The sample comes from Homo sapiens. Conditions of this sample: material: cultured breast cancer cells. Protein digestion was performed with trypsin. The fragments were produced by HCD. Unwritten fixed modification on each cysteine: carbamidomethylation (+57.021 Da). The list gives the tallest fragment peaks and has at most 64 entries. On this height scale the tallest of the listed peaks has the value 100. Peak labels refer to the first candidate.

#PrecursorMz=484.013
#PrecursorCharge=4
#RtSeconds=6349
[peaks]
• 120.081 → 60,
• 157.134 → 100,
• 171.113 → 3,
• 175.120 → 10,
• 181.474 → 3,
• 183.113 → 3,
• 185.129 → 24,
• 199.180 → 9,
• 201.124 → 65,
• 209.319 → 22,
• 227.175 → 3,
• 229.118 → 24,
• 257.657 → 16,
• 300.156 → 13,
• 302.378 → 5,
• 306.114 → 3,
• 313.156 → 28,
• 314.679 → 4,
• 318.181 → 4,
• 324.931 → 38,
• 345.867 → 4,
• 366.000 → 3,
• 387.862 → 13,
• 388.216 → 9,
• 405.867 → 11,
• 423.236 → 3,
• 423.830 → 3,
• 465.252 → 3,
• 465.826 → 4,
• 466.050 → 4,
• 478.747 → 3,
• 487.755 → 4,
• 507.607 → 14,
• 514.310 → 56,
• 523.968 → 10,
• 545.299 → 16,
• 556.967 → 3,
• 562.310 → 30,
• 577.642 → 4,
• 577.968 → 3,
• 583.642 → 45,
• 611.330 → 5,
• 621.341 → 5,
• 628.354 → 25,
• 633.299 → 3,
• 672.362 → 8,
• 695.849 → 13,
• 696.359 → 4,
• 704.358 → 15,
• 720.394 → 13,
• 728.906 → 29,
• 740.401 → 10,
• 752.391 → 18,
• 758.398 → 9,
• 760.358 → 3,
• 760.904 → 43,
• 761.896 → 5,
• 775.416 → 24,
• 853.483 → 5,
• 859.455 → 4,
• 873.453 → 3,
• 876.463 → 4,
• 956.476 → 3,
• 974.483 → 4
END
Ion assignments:
- y1 +R, 175.120
- y4 +PNK, 514.310
- y4^2, 257.657
- y5 +N, 628.354
- y5^2, 314.679
- y6 +F, 775.416
- y6^2, 388.216
- y7 +T, 876.463
- y11^2, 704.358
- y12^2 +L, 760.904
- y12^3, 507.607
- y13^3 +L, 545.299
- y14^3 +D, 583.642
- y15^3 +L, 621.341
- b2 +AL, 185.129
- b3 +D, 300.156
- y5-17, 611.330
- y6-17, 758.398
- y7-17, 859.455
- y11-64^2, 672.362
- y11-17^2, 695.849
- y12-64^2, 728.906
- y12-17^2, 752.391
- a2, 157.134
- int LL-28, 199.180
- int LD-28, 201.124
- int LL, 227.175
- int LD, 229.118
- immonium F, 120.081
Candidate: ALDLLDRM[Oxidation]LTFNPNKR
Conf.: confident
Explained intensity: 71%
Backbone bonds with an ion: 10 of 15
Source protein: Mitogen-activated protein kinase 3 (MAPK3, P27361)
Residues: 303-318
Species: Homo sapiens